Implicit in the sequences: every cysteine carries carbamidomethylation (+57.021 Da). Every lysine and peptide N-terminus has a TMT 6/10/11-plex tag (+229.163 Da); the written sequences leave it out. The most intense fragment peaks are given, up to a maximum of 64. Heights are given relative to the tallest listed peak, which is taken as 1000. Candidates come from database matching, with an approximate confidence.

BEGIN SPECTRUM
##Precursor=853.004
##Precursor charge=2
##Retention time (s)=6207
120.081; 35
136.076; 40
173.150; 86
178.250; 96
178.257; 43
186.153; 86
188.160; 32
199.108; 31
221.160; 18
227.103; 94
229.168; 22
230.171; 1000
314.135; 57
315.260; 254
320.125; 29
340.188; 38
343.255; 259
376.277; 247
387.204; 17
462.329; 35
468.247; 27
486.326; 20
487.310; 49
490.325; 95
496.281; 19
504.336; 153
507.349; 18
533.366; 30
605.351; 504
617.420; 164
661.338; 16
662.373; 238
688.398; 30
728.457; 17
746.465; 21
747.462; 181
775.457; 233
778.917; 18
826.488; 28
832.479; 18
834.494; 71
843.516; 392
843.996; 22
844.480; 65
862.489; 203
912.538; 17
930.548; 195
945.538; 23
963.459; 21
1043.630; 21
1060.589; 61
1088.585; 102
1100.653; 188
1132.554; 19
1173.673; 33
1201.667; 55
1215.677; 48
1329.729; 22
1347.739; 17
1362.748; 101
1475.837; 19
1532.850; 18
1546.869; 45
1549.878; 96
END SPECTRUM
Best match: IFDGLSPELQK
ID confidence: 0.99
Molecular formula: C73[13C]8H131N15[15N]2O22
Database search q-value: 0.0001
Protein's organism: Desulfitobacterium hafniense
Order taken from the database: none
Fragment assignments: 120.081 [immonium F] | 199.108 [int(PE-28)] | 227.103 [int(PE)] | 230.171 [intact tag] | 314.135 [int(SPE)] | 315.260 [a1] | 320.125 [int(FDG)] | 340.188 [int(PEL)] | 343.255 [b1] | 376.277 [y1] | 462.329 [a2] | 468.247 [int(PELQ)] | 486.326 [y2-18] | 487.310 [y2-17] | 490.325 [b2] | 504.336 [y2] | 605.351 [b3] | 617.420 [y3] | 662.373 [b4] | 728.457 [y4-18] | 746.465 [y4] | 747.462 [a5] | 775.457 [b5] | 826.488 [y5-17] | 834.494 [a6] | 843.516 [y5] | 843.996 [prec-18^2] | 862.489 [b6] | 912.538 [y6-18] | 930.548 [y6] | 1043.630 [y7] | 1060.589 [a8] | 1088.585 [b8] | 1100.653 [y8] | 1173.673 [a9] | 1201.667 [b9] | 1215.677 [y9] | 1329.729 [b10] | 1362.748 [y10]

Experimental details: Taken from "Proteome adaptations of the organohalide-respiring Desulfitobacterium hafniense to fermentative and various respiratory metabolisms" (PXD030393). This one is from Desulfitobacterium hafniense DCB-2. Conditions of this sample: strain: DCB-2; material: cells; extract: OFF-Gel peptide fraction; fraction: 01. Enzyme used for proteolysis: trypsin. Tandem mass spectra were obtained on Orbitrap Fusion Lumos by means of HCD fragmentation.